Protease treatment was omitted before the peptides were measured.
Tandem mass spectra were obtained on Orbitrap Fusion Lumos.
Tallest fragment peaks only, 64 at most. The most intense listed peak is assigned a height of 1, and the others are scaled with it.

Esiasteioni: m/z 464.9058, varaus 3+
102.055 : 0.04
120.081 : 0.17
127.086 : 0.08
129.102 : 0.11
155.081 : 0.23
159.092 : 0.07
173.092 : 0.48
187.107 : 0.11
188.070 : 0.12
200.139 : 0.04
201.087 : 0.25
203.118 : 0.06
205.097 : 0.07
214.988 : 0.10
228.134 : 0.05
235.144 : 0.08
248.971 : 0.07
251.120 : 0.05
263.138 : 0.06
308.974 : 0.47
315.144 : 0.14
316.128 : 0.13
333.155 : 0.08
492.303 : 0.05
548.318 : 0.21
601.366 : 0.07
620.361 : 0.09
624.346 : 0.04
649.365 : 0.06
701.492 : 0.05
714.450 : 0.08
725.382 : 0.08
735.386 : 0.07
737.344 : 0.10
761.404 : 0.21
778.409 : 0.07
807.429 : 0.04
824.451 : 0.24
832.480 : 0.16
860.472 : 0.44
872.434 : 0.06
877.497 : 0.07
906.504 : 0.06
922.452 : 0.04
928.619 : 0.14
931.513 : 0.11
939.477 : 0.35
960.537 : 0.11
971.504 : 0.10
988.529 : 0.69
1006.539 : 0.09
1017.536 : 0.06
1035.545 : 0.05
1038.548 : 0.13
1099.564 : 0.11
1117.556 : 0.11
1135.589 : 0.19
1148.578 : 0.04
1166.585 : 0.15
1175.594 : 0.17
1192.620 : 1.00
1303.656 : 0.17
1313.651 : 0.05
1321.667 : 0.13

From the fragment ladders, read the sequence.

Since the precursor at m/z 464.9058 has charge 3+, its neutral mass is 1391.696 Da.

From a start of water plus a proton (19.018), the y ions read from the C-terminal end:
y1 205.097: +186.079 = W
y2 333.155: +128.058 = Q
y(n) 725.382: +392.227 = a gap that this step does not resolve
y(n) 824.451: +99.069 = V
y(n) 939.477: +115.026 = D
y(n) 1038.548: +99.071 = V
y(n) 1135.589: +97.041 = P
y(n) 1192.620: +57.031 = G
y(n) 1321.667: +129.047 = E
What is left from the last y ion to MH+: 71.04 = A

Reading, N- to C-terminus: AEGPVDV{392.227}QW (unresolved stretches are given as masses).

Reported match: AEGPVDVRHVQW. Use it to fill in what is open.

RHV weighs 392.228, for the gap of 392.227.
Peptide mass: 1391.695 Da (calculated).

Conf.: 0.99
Matched peaks:
ion	m/z
y10	1192.620
a2	173.092
y7	939.477
b2	201.087
y6	824.451
y9	1135.589
y10-NH3	1175.594
y11-H2O	1303.656
y2-H2O	315.144
y2-NH3	316.128
y11	1321.667
y8	1038.548
y2	333.155
y5	725.382
immonium W	159.092
y1	205.097
internal-VRHV	492.303
y6-NH3	807.429
y7-NH3	922.452
immonium E	102.055